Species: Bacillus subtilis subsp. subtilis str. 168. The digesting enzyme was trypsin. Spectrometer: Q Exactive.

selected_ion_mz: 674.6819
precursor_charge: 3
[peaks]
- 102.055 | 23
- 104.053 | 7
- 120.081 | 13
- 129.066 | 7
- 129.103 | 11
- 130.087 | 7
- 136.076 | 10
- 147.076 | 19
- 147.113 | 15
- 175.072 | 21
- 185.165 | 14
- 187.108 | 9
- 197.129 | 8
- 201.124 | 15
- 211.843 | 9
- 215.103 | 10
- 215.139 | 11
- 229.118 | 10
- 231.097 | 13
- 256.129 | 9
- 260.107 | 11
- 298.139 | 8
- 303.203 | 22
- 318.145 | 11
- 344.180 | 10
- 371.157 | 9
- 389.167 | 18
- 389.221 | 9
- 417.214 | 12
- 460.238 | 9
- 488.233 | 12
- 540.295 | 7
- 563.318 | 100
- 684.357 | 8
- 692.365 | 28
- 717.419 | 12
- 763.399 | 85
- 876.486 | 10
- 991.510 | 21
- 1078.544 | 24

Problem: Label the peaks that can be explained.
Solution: 563.318 y5; 763.399 y7; 692.365 y6; 1078.544 y10; 102.055 imm(E); 303.203 y3; 991.510 y9; 175.072 b2; 147.076 a2; 389.167 b4; 201.124 int. LS; 147.113 y1; 231.097 int. TE; 488.233 b5; 417.214 int. PYGV; 215.139 int. LT; 318.145 int. PYG; 129.103 y1-H2O; 876.486 y8; 215.103 int. VD; 229.118 int. DI; 136.076 imm(Y); 344.180 int. LTE; 256.129 b3-H2O; 187.108 int. SV; 371.157 b4-H2O; 460.238 a5; 298.139 int. AEP; 684.357 b7-H2O; 197.129 int. LT-H2O; 130.087 y1-NH3

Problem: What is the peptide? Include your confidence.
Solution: SSVDVLTELSDIAEPYGVK [99%]

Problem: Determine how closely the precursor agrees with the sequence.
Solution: Calculation gives m/z 674.6808, hence an error of +1.7 ppm.

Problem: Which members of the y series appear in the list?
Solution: y1, y3, y5, y6, y7, y8, y9 and y10.

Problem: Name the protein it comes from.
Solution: Inosose isomerase (iolI, P42419), residues 120 to 138.

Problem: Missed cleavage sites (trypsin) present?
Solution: None were missed.